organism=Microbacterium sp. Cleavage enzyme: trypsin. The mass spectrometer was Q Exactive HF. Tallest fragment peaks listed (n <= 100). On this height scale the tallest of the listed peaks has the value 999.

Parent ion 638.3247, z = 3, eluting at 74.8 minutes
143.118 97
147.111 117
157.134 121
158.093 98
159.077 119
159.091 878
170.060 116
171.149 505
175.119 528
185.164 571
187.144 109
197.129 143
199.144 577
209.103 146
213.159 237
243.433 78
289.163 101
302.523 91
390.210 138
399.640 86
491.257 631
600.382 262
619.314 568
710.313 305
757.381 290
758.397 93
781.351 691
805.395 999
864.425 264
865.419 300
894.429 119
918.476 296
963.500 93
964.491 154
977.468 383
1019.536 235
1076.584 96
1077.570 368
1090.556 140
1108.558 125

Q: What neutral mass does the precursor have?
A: In daltons, 1911.952, from (m/z − 1.00728) × 3.

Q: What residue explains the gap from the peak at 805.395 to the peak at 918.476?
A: The two peaks differ by 113.081; this matches leucine or isoleucine (L/I), residue mass 113.084.

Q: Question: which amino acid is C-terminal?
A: R, arginine.

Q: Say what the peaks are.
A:
175.119: y1
390.210: y4
491.257: y5
619.314: y6
805.395: y7
918.476: y8
1019.536: y9
209.103: b2
710.313: b7
781.351: b8
894.429: b9
1108.558: b11
158.093: y1-NH3
977.468: b10-H2O
1090.556: b11-H2O
159.077: int. TG
159.091: imm. W

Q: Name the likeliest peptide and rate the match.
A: AHGSLDEALTLWQTGSAR [secure, 99%]

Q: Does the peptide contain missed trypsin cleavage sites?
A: No.

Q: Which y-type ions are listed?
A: y1, y4, y5, y6, y7, y8 and y9.

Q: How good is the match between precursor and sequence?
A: We calculate m/z 638.3219, so the error is +4.4 ppm.

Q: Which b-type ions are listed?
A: b2, b7, b8, b9 and b11.